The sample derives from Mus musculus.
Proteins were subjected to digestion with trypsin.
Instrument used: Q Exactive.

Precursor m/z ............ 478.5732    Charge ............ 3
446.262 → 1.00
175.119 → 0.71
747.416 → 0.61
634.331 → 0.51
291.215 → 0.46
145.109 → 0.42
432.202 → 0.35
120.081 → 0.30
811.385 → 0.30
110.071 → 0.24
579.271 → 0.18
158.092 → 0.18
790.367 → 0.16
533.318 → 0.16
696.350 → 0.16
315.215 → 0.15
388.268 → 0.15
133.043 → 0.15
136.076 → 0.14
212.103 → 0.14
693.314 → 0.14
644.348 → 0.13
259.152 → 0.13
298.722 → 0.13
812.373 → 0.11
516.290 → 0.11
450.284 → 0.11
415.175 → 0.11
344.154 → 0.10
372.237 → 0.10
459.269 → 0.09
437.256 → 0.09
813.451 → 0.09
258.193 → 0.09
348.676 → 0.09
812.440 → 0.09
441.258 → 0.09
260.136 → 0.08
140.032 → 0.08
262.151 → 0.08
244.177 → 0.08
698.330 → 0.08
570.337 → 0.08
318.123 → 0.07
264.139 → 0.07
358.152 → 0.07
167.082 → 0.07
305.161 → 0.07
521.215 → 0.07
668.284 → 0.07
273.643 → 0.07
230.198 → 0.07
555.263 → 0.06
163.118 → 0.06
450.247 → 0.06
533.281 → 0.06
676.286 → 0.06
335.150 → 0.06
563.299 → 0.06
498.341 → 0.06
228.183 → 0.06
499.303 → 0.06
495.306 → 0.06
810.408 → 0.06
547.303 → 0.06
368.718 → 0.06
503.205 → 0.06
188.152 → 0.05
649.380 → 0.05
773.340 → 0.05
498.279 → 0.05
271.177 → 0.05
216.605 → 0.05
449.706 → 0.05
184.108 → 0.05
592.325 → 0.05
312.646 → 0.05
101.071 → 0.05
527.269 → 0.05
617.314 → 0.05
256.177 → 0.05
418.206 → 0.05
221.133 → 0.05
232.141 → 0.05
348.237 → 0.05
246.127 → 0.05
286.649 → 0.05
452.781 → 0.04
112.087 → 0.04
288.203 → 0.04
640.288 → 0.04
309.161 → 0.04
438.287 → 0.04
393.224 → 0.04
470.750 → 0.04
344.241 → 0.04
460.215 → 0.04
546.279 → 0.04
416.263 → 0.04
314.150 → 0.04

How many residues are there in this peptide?
Length: 11 residues.

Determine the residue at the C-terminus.
Arginine, i.e. R.

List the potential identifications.
[+144.1021]-NLSGQPNFPC[+57.0215]R
Estimated confidence: secure, 99%

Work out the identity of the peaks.
101.071,imm. Q
112.087,imm. R-NH3
120.081,imm. F
133.043,imm. C(cam)
145.109,cleaved tag
158.092,y1-NH3
175.119,y1
216.605,y3++
259.152,b1
318.123,y2-NH3
335.150,y2
344.241,a2
372.237,b2
415.175,y3-NH3
432.202,y3
441.258,b3-H2O
459.269,b3
498.279,b4-H2O
516.290,b4
579.271,y4
644.348,b5
676.286,y5-NH3
693.314,y5
773.340,y6-NH3
790.367,y6

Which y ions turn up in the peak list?
y1, y2, y3, y4, y5 and y6.

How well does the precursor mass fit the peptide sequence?
Error in ppm: -1.8 (calculated m/z 478.5740).

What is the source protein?
Transmembrane 9 superfamily member 3 (Tm9sf3, Q9ET30), residues 417 to 427.

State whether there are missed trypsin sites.
There are none.